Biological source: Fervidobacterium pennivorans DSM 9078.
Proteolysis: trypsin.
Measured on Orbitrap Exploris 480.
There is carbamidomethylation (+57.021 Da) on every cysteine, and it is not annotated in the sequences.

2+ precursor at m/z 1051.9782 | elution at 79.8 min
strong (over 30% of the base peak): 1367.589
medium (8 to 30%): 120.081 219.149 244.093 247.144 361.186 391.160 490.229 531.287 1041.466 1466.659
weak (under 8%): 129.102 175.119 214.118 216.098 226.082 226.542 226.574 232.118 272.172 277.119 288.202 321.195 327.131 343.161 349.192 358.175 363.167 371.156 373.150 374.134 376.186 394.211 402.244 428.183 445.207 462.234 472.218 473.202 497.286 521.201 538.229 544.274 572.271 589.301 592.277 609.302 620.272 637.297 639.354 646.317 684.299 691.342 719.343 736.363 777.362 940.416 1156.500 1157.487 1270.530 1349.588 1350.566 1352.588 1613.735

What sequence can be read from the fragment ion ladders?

Converting the precursor at m/z 1051.9782 (2+) to neutral mass gives 2101.942 Da.

y ions: C-terminus first, starting mass water plus a proton (19.018):
y1 175.119: +156.101 = R
y2 288.202: +113.083 = L/I
y3 402.244: +114.042 = N
y4 531.287: +129.043 = E
y5 646.317: +115.030 = D
y6 777.362: +131.045 = M
y7 940.416: +163.054 = Y
y8 1041.466: +101.050 = T
y9 1156.500: +115.034 = D
y10 1270.530: +114.030 = N
y11 1367.589: +97.059 = P
y12 1466.659: +99.070 = V
y13 1613.735: +147.076 = F
Beyond the last y ion, up to the whole peptide (MH+): 489.21 = a gap, not read here

b series, N-terminal residue first, counted from a proton (1.007):
b2 247.144: +246.137 = perhaps F + V (order unknown)
b3 361.186: +114.042 = N
b4 490.229: +129.043 = E
b5 637.297: +147.068 = F
b6 736.363: +99.066 = V

Partial sequence: [gap 246.137]NEFVPNDTYMDENLR. Mass does not tell L from I, so L stands for either.

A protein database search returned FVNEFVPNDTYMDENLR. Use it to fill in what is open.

246.137: FV, 246.137 by calculation
Peptide mass: 2101.942 Da (calculated).

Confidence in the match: 0.99
Ions assigned: immonium F = 120.081; y1 = 175.119; internal VN = 214.118; internal NE-CO = 216.098; a2 = 219.149; internal NE-H2O = 226.082; internal NE = 244.093; b2 = 247.144; internal EF = 277.119; y2 = 288.202; internal PND = 327.131; internal VNE = 343.161; internal EFV-H2O = 358.175; b3 = 361.186; internal NEF-H2O = 373.150; internal EFV = 376.186; internal NEF = 391.160; y3 = 402.244; a4 = 462.234; b4-H2O = 472.218; b4-NH3 = 473.202; b4 = 490.229; y4 = 531.287; a5 = 609.302; b5-NH3 = 620.272; b5 = 637.297; y5 = 646.317; y11(2+) = 684.299; b6-NH3 = 719.343; b6 = 736.363; y6 = 777.362; y7 = 940.416; y8 = 1041.466; y9 = 1156.500; y10 = 1270.530; y11-H2O = 1349.588; y11-NH3 = 1350.566; y11 = 1367.589; y12 = 1466.659; y13 = 1613.735